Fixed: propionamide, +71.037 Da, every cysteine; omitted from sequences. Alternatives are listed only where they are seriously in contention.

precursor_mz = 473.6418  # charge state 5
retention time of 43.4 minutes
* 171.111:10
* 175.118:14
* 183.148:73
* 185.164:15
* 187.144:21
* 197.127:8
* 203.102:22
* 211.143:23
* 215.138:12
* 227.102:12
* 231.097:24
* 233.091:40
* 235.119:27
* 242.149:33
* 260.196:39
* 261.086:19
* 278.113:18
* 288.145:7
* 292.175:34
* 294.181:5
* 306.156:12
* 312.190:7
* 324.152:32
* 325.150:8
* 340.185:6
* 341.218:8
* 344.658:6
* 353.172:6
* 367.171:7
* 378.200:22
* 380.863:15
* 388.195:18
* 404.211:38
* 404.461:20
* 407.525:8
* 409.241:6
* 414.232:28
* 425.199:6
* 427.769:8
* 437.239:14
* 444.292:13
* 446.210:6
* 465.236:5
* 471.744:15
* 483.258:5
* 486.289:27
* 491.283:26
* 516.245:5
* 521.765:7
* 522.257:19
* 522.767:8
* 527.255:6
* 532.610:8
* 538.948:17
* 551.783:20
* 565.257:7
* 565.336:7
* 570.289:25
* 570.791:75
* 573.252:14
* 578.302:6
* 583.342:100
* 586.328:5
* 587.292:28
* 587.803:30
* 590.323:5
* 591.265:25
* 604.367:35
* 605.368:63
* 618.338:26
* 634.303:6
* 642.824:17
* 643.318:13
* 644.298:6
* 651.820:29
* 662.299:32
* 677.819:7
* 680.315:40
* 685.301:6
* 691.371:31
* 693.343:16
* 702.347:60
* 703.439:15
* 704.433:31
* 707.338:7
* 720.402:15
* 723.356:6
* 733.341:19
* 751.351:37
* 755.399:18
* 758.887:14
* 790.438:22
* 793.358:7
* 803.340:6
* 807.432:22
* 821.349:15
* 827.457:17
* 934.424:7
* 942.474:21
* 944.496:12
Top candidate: APHWTSAPLTEASAHSHPPEIK
Estimated confidence: 99%
PTMs: none
Molecular formula: C106H158N30O32
Explained intensity: 34%
Cleavages seen: 13 of 21
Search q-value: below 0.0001
From protein: Microtubule-associated protein 2 (MAP2, P11137)
Residues: 11-32
Protein's organism: Homo sapiens
Residues whose order the peaks leave open: A1-H3, W4-S6, E11-A12, S13-A14, P19-E20, I21-K22
Peak labels: y2 at 260.20, b3-H2O at 288.15, y5++ at 292.18, int. PLT-H2O at 294.18, b3 at 306.16, int. PLT at 312.19, int. PPE at 324.15, int. PEI at 340.19, b7-H2O++ at 367.17, int. PPEI at 437.24, y4 at 486.29, b10-H2O++ at 522.77, y10++ at 551.78, y5-H2O at 565.34, y11-H2O++ at 578.30, y5 at 583.34, y12-H2O++ at 642.82, y12++ at 651.82, b6-H2O at 662.30, b6 at 680.32, y13-H2O++ at 693.34, y13++ at 702.35, y6 at 720.40, a7 at 723.36, b7-H2O at 733.34, b7 at 751.35, y14++ at 758.89, y7 at 807.43, y8 at 944.50
Probable co-eluting peptide: GALVLGSSLK/2 at m/z 472.79, with b3 at 242.15, b4 at 341.22, y5 at 491.28, y6 at 604.37

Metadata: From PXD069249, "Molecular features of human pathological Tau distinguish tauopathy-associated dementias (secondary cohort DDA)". Material from Homo sapiens was analysed. Pathological Tau was isolated from post-mortem brain tissue of people with different tauopathies to find disease-specific molecular features. This subset compares progressive supranuclear palsy, corticobasal degeneration and Pick's disease in one brain region (Brodmann area 39). The sample: material: brain tissue, Brodmann area 39; extract: sarkosyl-insoluble fraction; clinical group: Pick's disease. Proteins were subjected to digestion with trypsin. The fragmentation method was HCD, and the measurements were made on Q Exactive HF.